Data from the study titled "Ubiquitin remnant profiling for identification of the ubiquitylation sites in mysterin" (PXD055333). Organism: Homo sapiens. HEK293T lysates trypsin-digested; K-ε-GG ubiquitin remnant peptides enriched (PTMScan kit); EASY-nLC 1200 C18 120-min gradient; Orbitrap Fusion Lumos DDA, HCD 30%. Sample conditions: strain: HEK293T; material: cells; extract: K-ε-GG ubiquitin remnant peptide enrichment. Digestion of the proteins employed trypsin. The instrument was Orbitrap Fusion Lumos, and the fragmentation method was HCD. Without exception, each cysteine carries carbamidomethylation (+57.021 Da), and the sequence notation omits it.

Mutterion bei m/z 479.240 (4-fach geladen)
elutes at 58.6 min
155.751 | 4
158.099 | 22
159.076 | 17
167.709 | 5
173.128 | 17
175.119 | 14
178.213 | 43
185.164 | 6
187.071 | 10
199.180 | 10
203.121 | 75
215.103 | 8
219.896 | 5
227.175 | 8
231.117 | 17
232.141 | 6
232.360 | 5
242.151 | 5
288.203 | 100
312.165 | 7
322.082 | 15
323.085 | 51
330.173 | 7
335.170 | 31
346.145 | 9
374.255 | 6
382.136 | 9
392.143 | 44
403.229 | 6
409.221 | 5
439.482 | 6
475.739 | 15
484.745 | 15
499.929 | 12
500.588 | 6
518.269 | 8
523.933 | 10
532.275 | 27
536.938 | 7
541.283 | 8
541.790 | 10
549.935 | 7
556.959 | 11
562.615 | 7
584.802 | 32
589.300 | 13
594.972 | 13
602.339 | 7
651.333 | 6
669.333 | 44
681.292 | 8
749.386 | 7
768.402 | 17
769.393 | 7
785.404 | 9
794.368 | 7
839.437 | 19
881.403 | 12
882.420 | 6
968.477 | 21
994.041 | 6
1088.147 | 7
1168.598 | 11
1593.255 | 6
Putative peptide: MVDASK(+114.04)SIEAVHEDIR (prob. 0.99)
Modified residues: a diglycine remnant of ubiquitin on K6
Chemical formula: C79H132N24O29S
Monoisotopic mass: 1912.9313 Da
Matched intensity: 55%
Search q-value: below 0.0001
Observed mass: 1912.931 Da
Ion assignments:
mz,ion
288.203,y2
203.121,a2
669.333,y5
584.802,y10(2+)
335.170,y5(2+)
532.275,y4
968.477,y8
839.437,y7
768.402,y6
231.117,b2
159.076,internal-AS
484.745,y8(2+)
475.739,y8-H2O(2+)
175.119,y1
594.972,y15(3+)
499.929,y12(3+)
1168.598,y10
187.071,internal-DA
382.136,internal-HED
346.145,b3
541.283,y9(2+)
215.103,internal-VD
749.386,y12(2+)
403.229,y3